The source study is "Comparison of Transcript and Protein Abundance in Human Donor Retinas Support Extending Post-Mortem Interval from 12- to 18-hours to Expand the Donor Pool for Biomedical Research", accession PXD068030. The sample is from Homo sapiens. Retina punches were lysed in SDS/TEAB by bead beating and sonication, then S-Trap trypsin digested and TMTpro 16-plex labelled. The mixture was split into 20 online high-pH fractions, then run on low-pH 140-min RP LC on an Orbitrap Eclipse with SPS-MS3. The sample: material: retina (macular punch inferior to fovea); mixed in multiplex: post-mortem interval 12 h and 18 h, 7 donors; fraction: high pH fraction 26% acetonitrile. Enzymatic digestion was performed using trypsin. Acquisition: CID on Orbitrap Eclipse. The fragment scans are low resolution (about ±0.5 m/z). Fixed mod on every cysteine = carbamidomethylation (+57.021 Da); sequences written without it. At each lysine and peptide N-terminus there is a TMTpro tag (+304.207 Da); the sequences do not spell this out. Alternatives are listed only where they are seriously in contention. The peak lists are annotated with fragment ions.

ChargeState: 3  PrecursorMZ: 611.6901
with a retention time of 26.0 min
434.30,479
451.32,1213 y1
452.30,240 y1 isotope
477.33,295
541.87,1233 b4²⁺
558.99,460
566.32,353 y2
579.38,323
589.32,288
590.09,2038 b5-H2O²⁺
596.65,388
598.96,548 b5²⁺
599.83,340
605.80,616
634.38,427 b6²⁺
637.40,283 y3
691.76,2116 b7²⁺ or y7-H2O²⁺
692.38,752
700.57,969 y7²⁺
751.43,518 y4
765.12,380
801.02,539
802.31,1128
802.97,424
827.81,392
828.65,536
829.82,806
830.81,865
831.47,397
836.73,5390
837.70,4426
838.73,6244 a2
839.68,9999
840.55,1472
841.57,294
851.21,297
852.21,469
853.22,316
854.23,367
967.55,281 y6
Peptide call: EKSENADK
Est. probability: 99%
Mods: only the fixed ones; Monoisotopic mass: 1832.0461 Da; Precursor mass error: +1.3 ppm; Bonds covered: 6 of 7; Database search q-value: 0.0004; Protein: 3-ketodihydrosphingosine reductase (KDSR, Q06136); Protein positions: 323-330; Order not shown by the fragments: S3-E4